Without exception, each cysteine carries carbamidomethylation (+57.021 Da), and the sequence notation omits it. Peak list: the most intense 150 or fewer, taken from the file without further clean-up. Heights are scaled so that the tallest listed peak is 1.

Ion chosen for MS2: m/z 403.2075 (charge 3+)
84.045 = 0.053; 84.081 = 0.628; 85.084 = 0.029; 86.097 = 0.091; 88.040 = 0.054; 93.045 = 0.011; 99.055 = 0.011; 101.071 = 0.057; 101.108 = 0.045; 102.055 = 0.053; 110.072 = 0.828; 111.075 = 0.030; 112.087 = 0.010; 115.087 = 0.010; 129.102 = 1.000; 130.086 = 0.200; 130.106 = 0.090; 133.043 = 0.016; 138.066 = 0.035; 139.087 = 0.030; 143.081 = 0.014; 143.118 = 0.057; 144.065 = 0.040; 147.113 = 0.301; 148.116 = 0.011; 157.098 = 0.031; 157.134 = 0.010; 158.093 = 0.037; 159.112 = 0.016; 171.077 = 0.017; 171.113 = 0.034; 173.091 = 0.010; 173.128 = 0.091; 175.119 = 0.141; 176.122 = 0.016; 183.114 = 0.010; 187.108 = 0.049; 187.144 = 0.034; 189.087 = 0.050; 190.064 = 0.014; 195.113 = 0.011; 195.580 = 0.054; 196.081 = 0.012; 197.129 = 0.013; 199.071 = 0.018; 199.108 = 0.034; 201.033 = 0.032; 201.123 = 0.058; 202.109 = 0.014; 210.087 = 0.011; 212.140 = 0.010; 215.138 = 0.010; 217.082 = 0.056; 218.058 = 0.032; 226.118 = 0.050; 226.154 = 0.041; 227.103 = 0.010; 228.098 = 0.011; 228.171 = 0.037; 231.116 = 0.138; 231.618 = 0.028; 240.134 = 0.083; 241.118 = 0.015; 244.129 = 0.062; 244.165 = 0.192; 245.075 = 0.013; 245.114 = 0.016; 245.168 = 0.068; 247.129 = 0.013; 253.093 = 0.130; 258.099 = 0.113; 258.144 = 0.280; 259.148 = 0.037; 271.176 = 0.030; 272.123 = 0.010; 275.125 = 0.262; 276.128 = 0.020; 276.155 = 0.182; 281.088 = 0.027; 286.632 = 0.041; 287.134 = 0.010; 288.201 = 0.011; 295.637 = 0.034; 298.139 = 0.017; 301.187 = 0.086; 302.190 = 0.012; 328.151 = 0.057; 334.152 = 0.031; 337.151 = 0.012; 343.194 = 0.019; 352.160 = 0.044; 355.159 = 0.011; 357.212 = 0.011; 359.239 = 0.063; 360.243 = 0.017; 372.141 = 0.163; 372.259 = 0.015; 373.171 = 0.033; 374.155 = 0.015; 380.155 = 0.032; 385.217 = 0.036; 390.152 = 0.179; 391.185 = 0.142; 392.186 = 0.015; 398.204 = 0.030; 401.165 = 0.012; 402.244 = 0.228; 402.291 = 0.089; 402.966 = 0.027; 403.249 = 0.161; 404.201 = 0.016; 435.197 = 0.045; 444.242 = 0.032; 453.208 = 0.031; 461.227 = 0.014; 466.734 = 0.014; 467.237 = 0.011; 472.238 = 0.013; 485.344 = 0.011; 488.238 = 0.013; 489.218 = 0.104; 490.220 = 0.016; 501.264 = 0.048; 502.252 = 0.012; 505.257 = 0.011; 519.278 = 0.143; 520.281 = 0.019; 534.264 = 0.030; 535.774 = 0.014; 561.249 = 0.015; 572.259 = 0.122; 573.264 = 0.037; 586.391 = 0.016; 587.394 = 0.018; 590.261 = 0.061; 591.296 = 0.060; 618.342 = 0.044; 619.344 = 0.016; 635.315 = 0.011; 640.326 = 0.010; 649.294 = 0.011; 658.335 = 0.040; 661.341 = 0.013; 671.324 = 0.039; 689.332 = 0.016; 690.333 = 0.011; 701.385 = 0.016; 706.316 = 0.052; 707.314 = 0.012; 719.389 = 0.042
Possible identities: {"HHDVTVKDEK": "99%"}
Modifications: none
Precursor mass error: +1.1 ppm
Intensity explained: 66%
Bonds covered: 9 of 9
Precursor neutral mass: 1206.601 Da
Stretches of unproven order: none
Ions assigned: 129.102 (y1-18) | 110.072 (imm. H) | 84.081 (imm. K-17) | 147.113 (y1) | 258.144 (y2-18) | 275.125 (b2) | 130.086 (y1-17) | 276.155 (y2) | 390.152 (b3) | 372.141 (b3-18) | 519.278 (y4) | 391.185 (y3) | 253.093 (int(HD)) | 572.259 (b5-18) | 489.218 (b4) | 173.128 (int(VT-28)) | 130.106 (y1-18 13C) | 244.129 (int(KD)) | 590.261 (b5) | 201.123 (int(VT)) | 217.082 (int(DE-28)) | 195.580 (b3^2) | 88.040 (imm. D) | 102.055 (imm. E) | 84.045 (imm. E-18) | 501.264 (y4-18) | 101.108 (imm. K) | 352.160 (int(HDV)) | 618.342 (y5) | 719.389 (y6) | 286.632 (b5-18^2) | 671.324 (b6-18) | 228.171 (int(VK)) | 573.264 (b5-18 13C) | 259.148 (y2-18 13C) | 138.066 (b2^2) | 295.637 (b5^2) | 373.171 (y3-18) | 444.242 (int(TVKD)) | 453.208 (int(HDVT)) | 111.075 (imm. H 13C) | 85.084 (imm. K-17 13C) | 276.128 (b2 13C) | 520.281 (y4 13C) | 689.332 (b6) | 701.385 (y6-18) | 490.220 (b4 13C) | 245.114 (b4^2) | 619.344 (y5 13C) | 374.155 (y3-17) | 392.186 (y3 13C) | 461.227 (a4) | 466.734 (b8^2) | 535.774 (y9^2) | 245.075 (int(DE)) | 661.341 (a6) | 247.129 (a2) | 472.238 (int(VKDE)) | 196.081 (b3^2 13C) | 502.252 (y4-17) | 690.333 (b6 13C) | 148.116 (y1 13C) | 467.237 (b8^2 13C) | 183.114 (int(VT-18)) | 287.134 (b5-18^2 13C)

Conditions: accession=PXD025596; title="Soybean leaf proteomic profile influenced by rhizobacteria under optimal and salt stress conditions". The sample comes from Glycine max. Conditions of this sample: material: leaf; setting: growth chamber, vermiculite; time: 28 days after planting. Digestion: trypsin. Instrument | Q Exactive HF.